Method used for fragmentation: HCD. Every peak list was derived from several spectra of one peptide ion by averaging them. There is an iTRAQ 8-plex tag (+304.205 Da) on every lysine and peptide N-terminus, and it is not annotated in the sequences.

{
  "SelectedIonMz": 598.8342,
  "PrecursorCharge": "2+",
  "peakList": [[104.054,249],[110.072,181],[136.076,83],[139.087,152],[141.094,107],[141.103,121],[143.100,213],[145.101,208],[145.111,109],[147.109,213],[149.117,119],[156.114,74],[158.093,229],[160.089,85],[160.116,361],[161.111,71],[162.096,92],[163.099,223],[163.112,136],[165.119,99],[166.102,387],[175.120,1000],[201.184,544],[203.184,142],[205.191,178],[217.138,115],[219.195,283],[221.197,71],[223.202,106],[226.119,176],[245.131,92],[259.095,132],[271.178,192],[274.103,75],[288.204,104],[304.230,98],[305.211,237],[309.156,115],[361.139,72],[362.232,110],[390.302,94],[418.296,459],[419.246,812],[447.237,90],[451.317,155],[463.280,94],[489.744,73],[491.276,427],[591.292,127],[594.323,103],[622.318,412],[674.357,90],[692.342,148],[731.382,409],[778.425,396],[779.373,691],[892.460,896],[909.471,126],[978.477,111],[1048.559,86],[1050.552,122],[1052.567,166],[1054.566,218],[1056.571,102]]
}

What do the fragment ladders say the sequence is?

The neutral mass calculated from the precursor m/z 598.8342 and charge 2+ is 1195.654 Da.

y ladder (C-terminus first), start = water + proton (19.018):
y1 175.120: +156.102 = R
y2 288.204: +113.084 = L/I
y3 419.246: +131.042 = M
y5 591.292: +172.046 = a gap, perhaps D + G
y6 692.342: +101.050 = T
y7 779.373: +87.031 = S
Delta (MH+ - last y): 417.29 = L/I with the terminal +304.21

From the N-terminus, the b series, with one proton (1.007) as its origin:
b1 418.296: +417.289 = L/I with the terminal +304.21
b(n) 778.425: +360.129 = a stretch of undetermined residues
b(n) 909.471: +131.046 = M
From the last b ion to the whole peptide (MH+ - H2O): 269.18 = a gap, perhaps L/I + R

That gives LST<gap 172.046>MLR; these steps do not settle the rest. Leu and Ile weigh the same, so both are written L.

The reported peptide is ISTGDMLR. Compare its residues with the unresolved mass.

Gap 172.046 -> GD (172.048)
The peptide's calculated mass is 1195.654 Da.

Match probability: 0.99
Identified fragments:
104.054,imm(M)
158.093,y1-NH3
175.120,y1
271.178,y2-NH3
274.103,int TGD
288.204,y2
305.211,whole tag
361.139,int STGD
390.302,a1
418.296,b1
419.246,y3
591.292,y5
692.342,y6
778.425,b5
779.373,y7
909.471,b6